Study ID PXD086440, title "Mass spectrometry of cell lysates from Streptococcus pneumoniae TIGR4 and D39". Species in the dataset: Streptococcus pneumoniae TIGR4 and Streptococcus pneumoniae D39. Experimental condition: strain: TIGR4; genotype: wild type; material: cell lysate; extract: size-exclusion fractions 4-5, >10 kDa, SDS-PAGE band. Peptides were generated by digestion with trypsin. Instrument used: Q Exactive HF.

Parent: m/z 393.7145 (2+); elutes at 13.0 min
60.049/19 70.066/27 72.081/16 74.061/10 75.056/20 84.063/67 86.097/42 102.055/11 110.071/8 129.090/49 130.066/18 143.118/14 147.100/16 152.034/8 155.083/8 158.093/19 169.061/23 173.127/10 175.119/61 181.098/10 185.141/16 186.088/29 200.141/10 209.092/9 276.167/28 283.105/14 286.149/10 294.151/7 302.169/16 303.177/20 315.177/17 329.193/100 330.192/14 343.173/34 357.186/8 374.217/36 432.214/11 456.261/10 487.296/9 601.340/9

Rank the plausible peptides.
GQNIAGAR
Confidence: confident

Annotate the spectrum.
86.10 [immonium L/I], 158.09 [a2], 169.06 [b2-NH3], 175.12 [y1], 186.09 [b2], 283.11 [b3-NH3], 286.15 [y3-NH3], 303.18 [y3], 357.19 [y4-NH3], 374.22 [y4], 487.30 [y5], 601.34 [y6]